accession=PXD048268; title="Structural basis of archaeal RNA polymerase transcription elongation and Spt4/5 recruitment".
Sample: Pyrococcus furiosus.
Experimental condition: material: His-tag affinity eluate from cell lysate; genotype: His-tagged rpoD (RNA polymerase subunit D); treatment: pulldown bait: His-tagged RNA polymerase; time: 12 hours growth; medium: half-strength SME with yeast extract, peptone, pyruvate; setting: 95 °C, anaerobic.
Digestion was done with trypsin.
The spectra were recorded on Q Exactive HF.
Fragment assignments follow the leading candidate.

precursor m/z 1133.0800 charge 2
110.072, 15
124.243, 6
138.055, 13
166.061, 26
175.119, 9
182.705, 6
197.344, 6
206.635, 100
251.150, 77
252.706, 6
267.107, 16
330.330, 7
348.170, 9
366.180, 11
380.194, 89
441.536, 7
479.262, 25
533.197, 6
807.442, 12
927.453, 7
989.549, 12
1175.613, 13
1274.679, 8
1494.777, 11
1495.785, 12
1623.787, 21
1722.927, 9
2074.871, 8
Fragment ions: {"y1": 175.119, "y7": 807.442, "b2": 251.150, "b3": 380.194, "b4": 479.262, "b8": 927.453, "y11-CH4SO": 1175.613, "y14-CH4SO": 1494.777, "internal HE": 267.107, "internal HEV-H2O": 348.170, "internal HEV": 366.180, "imm. H": 110.072, "y14-CH4SO isotope": 1495.785}
Peptide: IHEVVEGYVADVM[Oxidation]PFGAFIR (fairly confident)
PTMs: oxidation on M13
Elemental formula: C105H157N25O29S
Mass error: +6.8 ppm
Share of listed intensity explained: 56%
Backbone bonds with an ion: 6 of 19
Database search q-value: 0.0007
Protein's organism: Pyrococcus furiosus
Residues the ladder does not order: I1-H2, V5-Y8, V9-M13, P14-I19